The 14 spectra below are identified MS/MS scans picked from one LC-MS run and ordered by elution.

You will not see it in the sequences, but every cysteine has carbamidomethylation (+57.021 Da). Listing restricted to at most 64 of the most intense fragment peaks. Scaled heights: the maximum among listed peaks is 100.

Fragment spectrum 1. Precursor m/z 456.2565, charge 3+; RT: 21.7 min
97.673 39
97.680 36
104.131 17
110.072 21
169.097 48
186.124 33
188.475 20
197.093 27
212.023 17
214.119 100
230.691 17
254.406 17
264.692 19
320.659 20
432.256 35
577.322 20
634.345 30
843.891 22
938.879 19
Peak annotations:
  432.26 y3
  577.32 y9^2+
  634.35 y10^2+
  214.12 b2
  197.09 b2-NH3
  186.12 a2
  110.07 Imm-H
Leading candidate: VNIVTHRDREK
Probability correct: 0.90

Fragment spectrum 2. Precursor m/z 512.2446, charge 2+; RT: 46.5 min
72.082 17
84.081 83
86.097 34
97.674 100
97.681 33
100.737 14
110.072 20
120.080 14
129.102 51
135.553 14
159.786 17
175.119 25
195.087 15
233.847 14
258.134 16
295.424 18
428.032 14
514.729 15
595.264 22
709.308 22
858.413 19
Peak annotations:
  175.12 y1
  595.26 y4
  709.31 y5
  84.08 Imm-K-NH3
Leading candidate: KWNPYCR
Probability correct: 0.90

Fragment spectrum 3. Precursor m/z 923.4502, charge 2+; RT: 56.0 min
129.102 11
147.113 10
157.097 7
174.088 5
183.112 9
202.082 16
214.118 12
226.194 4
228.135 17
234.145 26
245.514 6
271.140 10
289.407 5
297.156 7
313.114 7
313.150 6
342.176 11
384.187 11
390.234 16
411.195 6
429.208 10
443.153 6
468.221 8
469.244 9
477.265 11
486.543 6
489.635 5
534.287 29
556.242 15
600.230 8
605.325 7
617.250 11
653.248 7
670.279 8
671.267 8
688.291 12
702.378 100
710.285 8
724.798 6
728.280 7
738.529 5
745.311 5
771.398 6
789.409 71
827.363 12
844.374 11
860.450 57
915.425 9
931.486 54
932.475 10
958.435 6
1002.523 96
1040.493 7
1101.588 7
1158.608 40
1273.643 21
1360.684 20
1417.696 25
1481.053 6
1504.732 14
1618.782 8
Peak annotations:
  147.11 y1
  234.15 y2
  390.23 y4
  477.27 y5
  534.29 y6
  605.33 y7
  702.38 y8
  789.41 y9
  860.45 y10
  931.49 y11
  1002.52 y12
  1101.59 y13
  1158.61 y14
  1273.64 y15
  1360.68 y16
  1417.70 y17
  1504.73 y18
  1618.78 y19
  228.14 b3
  342.18 b4
  429.21 b5
  688.29 b8
  745.31 b9
  844.37 b10
  915.43 b11
  129.10 y1-H2O
  771.40 y9-H2O
  411.20 b5-H2O
  468.22 b6-H2O
  556.24 b7-NH3
  670.28 b8-H2O
  671.27 b8-NH3
  728.28 b9-NH3
  827.36 b10-NH3
  157.10 internal GV
  174.09 internal NS-CO
  202.08 internal NS
  214.12 internal VN
  271.14 internal GVN
  313.15 internal SPAG
  469.24 internal PAGSGV
Leading candidate: AGVNSGSDGVAAASPAGSGVSK
Probability correct: 0.99

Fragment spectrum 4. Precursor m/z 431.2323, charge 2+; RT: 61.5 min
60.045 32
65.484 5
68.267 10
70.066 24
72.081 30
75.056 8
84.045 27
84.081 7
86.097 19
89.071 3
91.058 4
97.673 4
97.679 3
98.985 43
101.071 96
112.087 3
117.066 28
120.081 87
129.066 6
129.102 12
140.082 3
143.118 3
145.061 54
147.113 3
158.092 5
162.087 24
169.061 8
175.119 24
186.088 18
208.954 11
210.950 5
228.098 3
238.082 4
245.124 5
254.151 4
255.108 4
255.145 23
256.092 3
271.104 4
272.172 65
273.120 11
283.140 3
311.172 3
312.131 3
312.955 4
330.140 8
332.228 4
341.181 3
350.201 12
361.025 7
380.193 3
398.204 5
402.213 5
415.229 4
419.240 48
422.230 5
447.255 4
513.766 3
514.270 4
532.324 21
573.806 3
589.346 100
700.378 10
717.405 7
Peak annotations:
  175.12 y1
  272.17 y2
  419.24 y3
  532.32 y4
  589.35 y5
  717.41 y6
  145.06 b2
  273.12 b3
  330.14 b4
  158.09 y1-NH3
  255.15 y2-NH3
  402.21 y3-NH3
  700.38 y6-NH3
  255.11 b3-H2O
  256.09 b3-NH3
  312.13 b4-H2O
  60.05 a1
  117.07 a2
  245.12 a3
  422.23 precursor-H2O^2+
  186.09 internal GQ
  70.07 Imm-P
  84.05 Imm-Q-NH3
  86.10 Imm-L/I
  101.07 Imm-Q
  112.09 Imm-R-NH3
  120.08 Imm-F
Leading candidate: SGQGLFPR
Probability correct: 0.99

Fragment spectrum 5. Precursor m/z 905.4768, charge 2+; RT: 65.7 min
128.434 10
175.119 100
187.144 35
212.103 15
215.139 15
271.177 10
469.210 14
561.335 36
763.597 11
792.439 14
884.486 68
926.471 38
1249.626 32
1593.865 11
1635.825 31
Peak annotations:
  175.12 y1
  561.34 y5
  884.49 y8
  215.14 b2
  926.47 b8
  1249.63 b11
  1635.83 b15
  271.18 y2-NH3
  187.14 a2
  212.10 internal PN
Leading candidate: TLPNQESRPPESSVLR
Probability correct: 0.90

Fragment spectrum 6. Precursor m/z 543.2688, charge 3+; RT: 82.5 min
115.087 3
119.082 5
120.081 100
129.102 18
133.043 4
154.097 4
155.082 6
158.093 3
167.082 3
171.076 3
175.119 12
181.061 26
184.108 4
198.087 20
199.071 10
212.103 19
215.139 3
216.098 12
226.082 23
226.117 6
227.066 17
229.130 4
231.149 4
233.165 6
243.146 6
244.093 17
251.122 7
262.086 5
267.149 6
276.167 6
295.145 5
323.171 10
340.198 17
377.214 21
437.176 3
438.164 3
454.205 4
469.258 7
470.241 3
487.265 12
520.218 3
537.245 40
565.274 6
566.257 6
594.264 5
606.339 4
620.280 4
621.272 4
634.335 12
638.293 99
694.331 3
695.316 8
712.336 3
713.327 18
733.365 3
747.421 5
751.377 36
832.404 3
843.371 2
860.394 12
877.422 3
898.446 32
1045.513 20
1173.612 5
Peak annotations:
  175.12 y1
  276.17 y2
  377.21 y3
  537.25 y4
  638.29 y5
  751.38 y6
  898.45 y7
  1045.51 y8
  1173.61 y9
  244.09 b2
  877.42 b7
  158.09 y1-NH3
  520.22 y4-NH3
  620.28 y5-H2O
  621.27 y5-NH3
  733.37 y6-H2O
  226.08 b2-H2O
  227.07 b2-NH3
  437.18 b4-H2O
  438.16 b4-NH3
  565.27 b5-H2O
  566.26 b5-NH3
  712.34 b6-H2O
  713.33 b6-NH3
  860.39 b7-NH3
  216.10 a2
  184.11 internal PN-CO
  212.10 internal PN
  215.14 internal IT
  243.15 internal NK
  262.09 internal TC
  267.15 internal FF-CO
  295.15 internal FF
  340.20 internal PNK
  487.27 internal PNKF
  634.34 internal PNKFF
  747.42 internal PNKFFI
  120.08 Imm-F
  133.04 Imm-C(cam)
Leading candidate: QDPNKFFITCTTR
Probability correct: 0.99

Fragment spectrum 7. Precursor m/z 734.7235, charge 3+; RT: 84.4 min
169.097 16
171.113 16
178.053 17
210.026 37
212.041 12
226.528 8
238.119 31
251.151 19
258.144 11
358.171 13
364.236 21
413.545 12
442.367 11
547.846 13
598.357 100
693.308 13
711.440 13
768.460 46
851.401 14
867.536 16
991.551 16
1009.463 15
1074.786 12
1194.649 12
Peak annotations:
  251.15 y5^2+
  598.36 y6
  711.44 y7
  768.46 y8
  867.54 y9
  171.11 b2
  851.40 b8
  1009.46 b10
  169.10 internal PA
  258.14 internal SAV
Leading candidate: GLQEQHSAGTPASAVGLPPSGLK
Probability correct: 0.90

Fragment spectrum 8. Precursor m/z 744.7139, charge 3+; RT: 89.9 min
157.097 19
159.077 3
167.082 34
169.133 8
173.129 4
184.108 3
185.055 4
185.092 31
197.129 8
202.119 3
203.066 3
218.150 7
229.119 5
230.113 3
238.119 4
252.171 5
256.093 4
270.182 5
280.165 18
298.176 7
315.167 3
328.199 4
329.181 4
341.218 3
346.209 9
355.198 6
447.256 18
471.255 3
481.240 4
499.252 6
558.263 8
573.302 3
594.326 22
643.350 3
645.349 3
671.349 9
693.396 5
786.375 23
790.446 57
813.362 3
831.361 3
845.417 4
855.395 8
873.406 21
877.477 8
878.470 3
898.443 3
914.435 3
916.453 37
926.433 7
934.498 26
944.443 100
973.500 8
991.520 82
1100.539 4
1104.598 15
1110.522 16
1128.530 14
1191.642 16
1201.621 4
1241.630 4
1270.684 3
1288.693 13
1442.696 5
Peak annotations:
  218.15 y2
  346.21 y3
  447.26 y4
  594.33 y5
  693.40 y6
  790.45 y7
  877.48 y8
  934.50 y9
  991.52 y10
  1104.60 y11
  1191.64 y12
  1288.69 y13
  558.26 b5
  671.35 b6
  786.38 b7
  873.41 b8
  944.44 b9
  1128.53 b11
  1442.70 b15
  328.20 y3-H2O
  329.18 y3-NH3
  1270.68 y13-H2O
  855.40 b8-H2O
  926.43 b9-H2O
  1110.52 b11-H2O
  643.35 a6
  845.42 a8
  916.45 a9
  1100.54 a11
  157.10 internal PS-CO
  159.08 internal SA
  167.08 internal PS-H2O
  169.13 internal PV-CO
  185.06 internal DS-H2O
  185.09 internal PS
  197.13 internal PV
  202.12 internal TQ-CO
  203.07 internal DS
  229.12 internal ID
  230.11 internal TQ
  280.17 internal PSL-H2O
  298.18 internal PSL
  315.17 internal SLGG
  355.20 internal PSLG
  499.25 internal PSLGGS
  573.30 internal PVFTQ
Leading candidate: SERGQIDSAPSLGGSPVFTQAK
Probability correct: 0.99

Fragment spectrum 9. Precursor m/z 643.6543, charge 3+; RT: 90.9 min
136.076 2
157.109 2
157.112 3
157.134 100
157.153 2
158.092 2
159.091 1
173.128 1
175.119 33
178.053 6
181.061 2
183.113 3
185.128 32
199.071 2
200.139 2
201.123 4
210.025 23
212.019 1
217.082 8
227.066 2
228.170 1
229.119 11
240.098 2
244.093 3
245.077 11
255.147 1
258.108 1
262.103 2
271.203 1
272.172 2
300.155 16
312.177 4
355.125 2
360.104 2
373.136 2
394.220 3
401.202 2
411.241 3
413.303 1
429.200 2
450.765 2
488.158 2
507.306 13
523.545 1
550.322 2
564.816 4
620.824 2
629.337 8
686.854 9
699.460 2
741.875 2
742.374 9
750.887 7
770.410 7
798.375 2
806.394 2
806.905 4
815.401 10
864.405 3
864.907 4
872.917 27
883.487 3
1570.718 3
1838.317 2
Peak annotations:
  175.12 y1
  312.18 y2
  411.24 y3
  394.22 y6^2+
  450.77 y7^2+
  507.31 y8^2+
  564.82 y9^2+
  629.34 y10^2+
  686.85 y11^2+
  750.89 y12^2+
  815.40 y13^2+
  872.92 y14^2+
  185.13 b2
  300.16 b3
  429.20 b4
  157.11 y1-H2O
  158.09 y1-NH3
  550.32 y4-NH3
  770.41 y6-NH3
  883.49 y7-NH3
  620.82 y10-NH3^2+
  741.88 y12-H2O^2+
  742.37 y12-NH3^2+
  806.39 y13-H2O^2+
  806.91 y13-NH3^2+
  864.41 y14-NH3^2+
  157.13 a2
  401.20 a4
  201.12 internal LD-CO
  217.08 internal DE-CO
  227.07 internal DE-H2O
  229.12 internal LD
  240.10 internal EQ-H2O
  244.09 internal QD
  245.08 internal DE
  258.11 internal EQ
  355.13 internal DEQ-H2O
  360.10 internal DED
  373.14 internal DEQ
  136.08 Imm-Y
  864.91 y14-NH3^2+ isotope
Leading candidate: ALDEQDEDLLGYRVHR
Probability correct: 0.99

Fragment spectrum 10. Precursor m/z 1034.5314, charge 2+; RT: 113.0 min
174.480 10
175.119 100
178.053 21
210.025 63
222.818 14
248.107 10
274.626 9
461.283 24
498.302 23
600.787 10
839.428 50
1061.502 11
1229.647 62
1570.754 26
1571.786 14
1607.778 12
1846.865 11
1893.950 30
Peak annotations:
  175.12 y1
  461.28 y4
  1229.65 y10
  1570.75 y13
  498.30 b4
  839.43 b7
  1607.78 b13
  1893.95 b16
Leading candidate: IVERPEDFTFMLESAKR
Probability correct: 0.90

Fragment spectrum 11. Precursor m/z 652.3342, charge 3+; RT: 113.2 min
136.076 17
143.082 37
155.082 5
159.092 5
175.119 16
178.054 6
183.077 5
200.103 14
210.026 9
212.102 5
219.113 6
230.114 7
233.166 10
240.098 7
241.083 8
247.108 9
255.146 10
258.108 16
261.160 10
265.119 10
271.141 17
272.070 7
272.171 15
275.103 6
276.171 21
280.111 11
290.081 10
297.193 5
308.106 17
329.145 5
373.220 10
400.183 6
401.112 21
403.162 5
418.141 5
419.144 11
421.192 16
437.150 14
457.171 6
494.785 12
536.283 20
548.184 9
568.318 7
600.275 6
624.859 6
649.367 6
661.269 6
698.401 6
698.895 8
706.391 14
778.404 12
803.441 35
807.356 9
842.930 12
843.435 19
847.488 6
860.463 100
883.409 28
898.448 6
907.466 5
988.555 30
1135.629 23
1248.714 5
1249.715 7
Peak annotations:
  175.12 y1
  272.17 y2
  373.22 y3
  536.28 y4
  649.37 y5
  706.39 y6
  803.44 y7
  860.46 y8
  988.56 y9
  494.79 y9^2+
  1135.63 y10
  568.32 y10^2+
  1248.71 y11
  624.86 y11^2+
  778.40 y13^2+
  842.93 y14^2+
  143.08 b2
  271.14 b3
  400.18 b4
  255.15 y2-NH3
  843.44 y8-NH3
  898.45 y15-NH3^2+
  155.08 internal GP
  200.10 internal AQ
  212.10 internal GPG
  230.11 internal QE-CO
  233.17 internal FL-CO
  240.10 internal QE-H2O
  247.11 internal YT-H2O
  258.11 internal QE
  261.16 internal FL
  265.12 internal YT
  272.07 internal EC-H2O
  276.17 internal FK
  280.11 internal CF-CO
  290.08 internal EC
  308.11 internal CF
  329.15 internal AQE
  418.14 internal QEC
  421.19 internal CFL
  437.15 internal ECF
  136.08 Imm-Y
  1249.72 y11 isotope
Leading candidate: AAQECFLFKGPGLYTPR
Probability correct: 0.99

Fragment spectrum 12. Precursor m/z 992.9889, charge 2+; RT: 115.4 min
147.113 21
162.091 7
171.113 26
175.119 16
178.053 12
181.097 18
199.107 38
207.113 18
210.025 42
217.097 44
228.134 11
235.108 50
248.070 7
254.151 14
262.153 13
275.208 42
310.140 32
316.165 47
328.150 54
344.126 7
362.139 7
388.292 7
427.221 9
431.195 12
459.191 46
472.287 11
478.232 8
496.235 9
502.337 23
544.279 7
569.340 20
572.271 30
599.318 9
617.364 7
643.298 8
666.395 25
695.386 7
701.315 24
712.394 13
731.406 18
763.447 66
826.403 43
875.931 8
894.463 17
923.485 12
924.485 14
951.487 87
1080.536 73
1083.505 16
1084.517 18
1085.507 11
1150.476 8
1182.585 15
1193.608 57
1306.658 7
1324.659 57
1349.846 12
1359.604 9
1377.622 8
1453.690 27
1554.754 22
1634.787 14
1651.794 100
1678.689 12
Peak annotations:
  147.11 y1
  275.21 y2
  388.29 y3
  502.34 y4
  617.36 y5
  731.41 y6
  894.46 y7
  951.49 y8
  1080.54 y9
  1193.61 y10
  1324.66 y11
  1453.69 y12
  1554.75 y13
  1651.79 y14
  826.40 y14^2+
  875.93 y15^2+
  235.11 b2
  1306.66 y11-H2O
  1634.79 y14-NH3
  217.10 b2-H2O
  316.17 b3-H2O
  643.30 b6-H2O
  207.11 a2
  171.11 internal PT-CO
  181.10 internal PT-H2O
  199.11 internal PT
  228.13 internal NI
  310.14 internal PTE-H2O
  328.15 internal PTE
  344.13 internal TEM-H2O
  362.14 internal TEM
  427.22 internal VPTE
  431.20 internal MLEG
  459.19 internal PTEM
  572.27 internal PTEML
  701.32 internal PTEMLE
Leading candidate: FSVPTEMLEGYNDNIKK
Probability correct: 0.99

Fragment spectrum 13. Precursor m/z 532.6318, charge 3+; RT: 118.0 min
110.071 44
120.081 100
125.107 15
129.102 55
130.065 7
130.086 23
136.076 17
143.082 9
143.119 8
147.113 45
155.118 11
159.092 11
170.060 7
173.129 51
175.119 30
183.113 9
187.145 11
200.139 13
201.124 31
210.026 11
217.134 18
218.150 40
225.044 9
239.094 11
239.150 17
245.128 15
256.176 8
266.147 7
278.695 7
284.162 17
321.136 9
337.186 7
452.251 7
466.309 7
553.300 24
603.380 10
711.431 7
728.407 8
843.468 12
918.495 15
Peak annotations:
  147.11 y1
  218.15 y2
  183.11 y3^2+
  452.25 y4
  553.30 y5
  201.12 b2
  129.10 y1-H2O
  130.09 y1-NH3
  200.14 y2-H2O
  284.16 b3-H2O
  173.13 a2
  217.13 internal FP-CO
  245.13 internal FP
  120.08 Imm-F
Leading candidate: LSTLLRFPDTSFAK
Probability correct: 0.90

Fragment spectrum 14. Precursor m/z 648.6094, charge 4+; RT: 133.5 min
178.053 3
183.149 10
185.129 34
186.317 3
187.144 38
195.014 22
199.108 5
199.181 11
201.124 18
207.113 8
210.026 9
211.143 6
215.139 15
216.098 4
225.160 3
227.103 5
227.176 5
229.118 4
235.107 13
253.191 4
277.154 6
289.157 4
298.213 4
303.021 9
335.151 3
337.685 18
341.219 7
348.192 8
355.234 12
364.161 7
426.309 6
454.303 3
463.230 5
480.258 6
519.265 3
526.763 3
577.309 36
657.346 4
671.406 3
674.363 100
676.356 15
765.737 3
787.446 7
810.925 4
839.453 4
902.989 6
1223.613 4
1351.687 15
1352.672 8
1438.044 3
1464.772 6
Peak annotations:
  480.26 y4
  577.31 y5
  289.16 y5^2+
  674.36 y6
  337.69 y6^2+
  787.45 y7
  185.13 b2
  298.21 b3
  355.23 b4
  454.30 b5
  902.99 b17^2+
  463.23 y4-NH3
  426.31 a5
  183.15 internal IP-CO
  199.11 internal PT
  199.18 internal LI-CO
  201.12 internal DL-CO
  207.11 internal SF-CO
  211.14 internal IP
  227.10 internal PE
  227.18 internal LI
  229.12 internal DL
  235.11 internal SF
  364.16 internal PEH
Leading candidate: ALIGVPEHVSFRDLAAQIPPTFGR
Probability correct: 0.90

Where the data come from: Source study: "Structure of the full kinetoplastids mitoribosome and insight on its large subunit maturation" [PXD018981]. The study's record names Leishmania tarentolae and Trypanosoma cruzi cruzi. Digestion was done with trypsin. MS/MS on Q Exactive, fragmentation by HCD.